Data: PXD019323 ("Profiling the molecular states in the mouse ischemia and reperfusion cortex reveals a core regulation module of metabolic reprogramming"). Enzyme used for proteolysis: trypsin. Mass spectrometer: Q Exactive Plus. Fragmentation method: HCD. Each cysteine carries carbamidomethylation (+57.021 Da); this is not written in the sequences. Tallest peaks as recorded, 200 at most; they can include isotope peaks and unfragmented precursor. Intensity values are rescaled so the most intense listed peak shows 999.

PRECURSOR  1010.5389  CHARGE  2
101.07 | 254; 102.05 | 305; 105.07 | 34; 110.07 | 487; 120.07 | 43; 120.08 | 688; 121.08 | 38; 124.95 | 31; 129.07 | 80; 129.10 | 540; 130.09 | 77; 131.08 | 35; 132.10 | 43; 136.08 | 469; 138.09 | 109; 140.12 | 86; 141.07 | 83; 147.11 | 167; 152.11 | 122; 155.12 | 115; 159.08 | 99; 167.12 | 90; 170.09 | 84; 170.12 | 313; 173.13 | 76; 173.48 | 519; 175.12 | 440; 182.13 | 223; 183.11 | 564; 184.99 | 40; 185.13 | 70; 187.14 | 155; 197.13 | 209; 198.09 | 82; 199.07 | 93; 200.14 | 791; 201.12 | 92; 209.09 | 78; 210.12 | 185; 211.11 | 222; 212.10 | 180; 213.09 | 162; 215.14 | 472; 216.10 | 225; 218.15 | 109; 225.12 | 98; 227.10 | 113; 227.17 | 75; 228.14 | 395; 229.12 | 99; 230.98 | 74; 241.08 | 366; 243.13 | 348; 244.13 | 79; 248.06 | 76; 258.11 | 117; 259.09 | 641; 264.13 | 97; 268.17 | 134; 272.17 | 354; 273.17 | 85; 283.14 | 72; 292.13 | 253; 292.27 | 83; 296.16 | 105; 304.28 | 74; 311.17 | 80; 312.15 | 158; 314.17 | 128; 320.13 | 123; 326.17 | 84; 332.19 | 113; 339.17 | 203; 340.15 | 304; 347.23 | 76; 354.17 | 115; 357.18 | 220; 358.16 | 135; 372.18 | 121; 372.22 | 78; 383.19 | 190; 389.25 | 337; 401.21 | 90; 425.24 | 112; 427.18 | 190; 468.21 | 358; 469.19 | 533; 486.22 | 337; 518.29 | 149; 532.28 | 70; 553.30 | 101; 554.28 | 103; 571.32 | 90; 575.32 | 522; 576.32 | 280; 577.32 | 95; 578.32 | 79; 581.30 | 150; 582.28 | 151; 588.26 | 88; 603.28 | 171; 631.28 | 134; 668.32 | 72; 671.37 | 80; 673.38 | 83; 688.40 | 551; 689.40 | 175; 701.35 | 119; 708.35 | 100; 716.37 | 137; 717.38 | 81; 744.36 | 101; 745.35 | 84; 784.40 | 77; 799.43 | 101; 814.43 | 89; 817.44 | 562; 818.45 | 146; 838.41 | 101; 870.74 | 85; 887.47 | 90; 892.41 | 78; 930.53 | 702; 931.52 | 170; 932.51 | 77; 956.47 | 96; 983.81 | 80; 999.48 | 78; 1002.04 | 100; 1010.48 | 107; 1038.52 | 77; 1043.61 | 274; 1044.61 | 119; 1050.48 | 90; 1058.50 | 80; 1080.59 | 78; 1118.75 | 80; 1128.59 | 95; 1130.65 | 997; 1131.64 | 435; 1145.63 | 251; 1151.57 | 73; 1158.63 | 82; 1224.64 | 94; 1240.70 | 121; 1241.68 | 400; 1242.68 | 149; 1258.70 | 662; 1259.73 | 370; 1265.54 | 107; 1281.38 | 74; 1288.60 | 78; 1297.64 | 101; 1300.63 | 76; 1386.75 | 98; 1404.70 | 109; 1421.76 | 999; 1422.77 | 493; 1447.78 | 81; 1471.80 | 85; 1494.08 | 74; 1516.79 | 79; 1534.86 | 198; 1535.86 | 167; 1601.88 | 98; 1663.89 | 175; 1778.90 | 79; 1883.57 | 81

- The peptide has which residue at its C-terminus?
  Residue: arginine (R).

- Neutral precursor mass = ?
  Applying (m/z − 1.00728) × 2 yields 2019.063 Da.

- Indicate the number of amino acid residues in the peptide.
  16 residues in total.

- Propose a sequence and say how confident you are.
  1. QVEELYQSLLELGEK[+86.0368]R, 90%

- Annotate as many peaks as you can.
  a1 (101.07), E immonium (102.05), Y immonium (136.08), internal SL-CO (173.13), y1 (175.12), internal SL-H2O (183.11), internal QS-H2O (198.09), a2 (200.14), internal SL (201.12), b2-H2O (210.12), b2-NH3 (211.11), internal EL-CO (215.14), internal QS (216.10), internal EL-H2O (225.12), internal LL (227.17), b2 (228.14), internal VE (229.12), internal EE-H2O (241.08), internal EL (243.13), internal EE (259.09), internal YQ-CO (264.13), internal YQ (292.13), b3-H2O (339.17), b3-NH3 (340.15), b3 (357.18), internal VEE (358.16), internal EEL (372.18), y2-NH3 (372.22), internal GEK[+86.0368]-H2O (383.19), y2 (389.25), internal GEK[+86.0368] (401.21), b4-H2O (468.21), b4-NH3 (469.19), b4 (486.22), y3 (518.29), y4 (575.32), y4 iso1 (576.32), b5-H2O (581.30), b5-NH3 (582.28), y5-NH3 (671.37), y5 (688.40), b6-H2O (744.36), b6-NH3 (745.35), y6-H2O (799.43), y6 (817.44), y6 iso1 (818.45), y7 (930.53), precursor-NH3^2 (1002.04), y8 (1043.61), y8 iso1 (1044.61), y9 (1130.65), y9 iso1 (1131.64), y10-H2O (1240.70), y10-NH3 (1241.68), y10-NH3 iso1 (1242.68), y10 (1258.70), y11 (1421.76), y11 iso1 (1422.77), y12 (1534.86), y12 iso1 (1535.86), y13 (1663.89)